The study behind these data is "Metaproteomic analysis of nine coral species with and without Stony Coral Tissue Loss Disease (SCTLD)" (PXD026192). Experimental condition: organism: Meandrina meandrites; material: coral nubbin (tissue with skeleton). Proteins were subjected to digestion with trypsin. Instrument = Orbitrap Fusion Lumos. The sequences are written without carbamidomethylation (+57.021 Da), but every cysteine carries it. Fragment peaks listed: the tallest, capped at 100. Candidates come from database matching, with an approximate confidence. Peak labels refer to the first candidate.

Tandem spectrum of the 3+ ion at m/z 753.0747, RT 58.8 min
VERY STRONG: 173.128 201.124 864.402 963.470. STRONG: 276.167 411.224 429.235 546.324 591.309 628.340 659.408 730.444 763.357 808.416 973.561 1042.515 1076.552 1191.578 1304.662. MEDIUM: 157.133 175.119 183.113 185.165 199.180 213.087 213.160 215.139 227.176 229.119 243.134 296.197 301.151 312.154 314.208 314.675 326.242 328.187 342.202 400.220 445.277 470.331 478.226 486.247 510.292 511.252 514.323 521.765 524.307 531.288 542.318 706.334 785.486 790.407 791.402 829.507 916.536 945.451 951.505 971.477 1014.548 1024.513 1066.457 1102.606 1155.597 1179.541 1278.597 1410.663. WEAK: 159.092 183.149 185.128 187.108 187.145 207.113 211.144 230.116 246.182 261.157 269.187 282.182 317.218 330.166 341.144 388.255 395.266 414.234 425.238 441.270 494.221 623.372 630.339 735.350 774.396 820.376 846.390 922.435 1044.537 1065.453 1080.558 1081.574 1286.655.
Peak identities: 246.182 = y2 | 317.218 = y3 | 388.255 = y4 | 445.277 = y5 | 546.324 = y6 | 659.408 = y7 | 730.444 = y8 | 829.507 = y9 | 916.536 = y10 | 973.561 = y11 | 1102.606 = y12 | 511.252 = b5 | 808.416 = b8 | 971.477 = b9 | 1042.515 = b10 | 1155.597 = b11 | 494.221 = b5-NH3 | 790.407 = b8-H2O | 791.402 = b8-NH3 | 1024.513 = b10-H2O | 1410.663 = b14-H2O | 301.151 = internal-TGAA | 341.144 = internal-PDQ
Likeliest peptide: LGPDQPTVYALEGSVAITGAAVK
Probability: 0.99
Lower-ranked matches: none in contention
Modified residues: none
Elemental formula: C101H165N25O33
Calculated mass: 2256.2002 Da
Precursor neutral mass: 2256.202 Da
Residues the ladder does not order: L1-Q5, P6-V8, V22-K23